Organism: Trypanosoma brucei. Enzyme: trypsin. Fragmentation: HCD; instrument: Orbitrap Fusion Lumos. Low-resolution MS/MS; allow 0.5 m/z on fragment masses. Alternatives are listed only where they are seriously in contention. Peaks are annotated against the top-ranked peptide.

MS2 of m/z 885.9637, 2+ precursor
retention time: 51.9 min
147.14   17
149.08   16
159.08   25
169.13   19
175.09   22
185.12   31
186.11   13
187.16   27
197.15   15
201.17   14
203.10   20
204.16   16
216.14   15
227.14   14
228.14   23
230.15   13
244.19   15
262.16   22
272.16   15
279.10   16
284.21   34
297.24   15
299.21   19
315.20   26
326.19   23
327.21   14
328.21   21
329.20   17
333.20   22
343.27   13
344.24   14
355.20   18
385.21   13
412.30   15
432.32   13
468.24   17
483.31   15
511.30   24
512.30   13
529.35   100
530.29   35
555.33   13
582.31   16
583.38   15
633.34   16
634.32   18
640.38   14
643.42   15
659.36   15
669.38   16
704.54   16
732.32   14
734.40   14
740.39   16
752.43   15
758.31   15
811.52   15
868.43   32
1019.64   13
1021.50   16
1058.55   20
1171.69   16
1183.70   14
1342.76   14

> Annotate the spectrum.
147.14 [y1] | 204.16 [y2] | 333.20 [y3] | 432.32 [y4] | 1058.55 [y10] | 1171.69 [y11] | 203.10 [b2] | 187.16 [y2-NH3] | 315.20 [y3-H2O] | 740.39 [y7-NH3] | 185.12 [b2-H2O] | 284.21 [b3-H2O] | 582.31 [b6-H2O] | 752.43 [b8-H2O] | 175.09 [a2] | 511.30 [b5-H2O or y5-H2O] | 529.35 [y5 or b5]

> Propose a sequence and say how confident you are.
TTVLNALGEDEVPVEGK
Match confidence: secure

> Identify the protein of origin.
ADP-ribosylation factor, putative (Tb06.4F7.880, Q585W3), residues 28 to 44.

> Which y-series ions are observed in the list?
y1, y2, y3, y4, y10 and y11.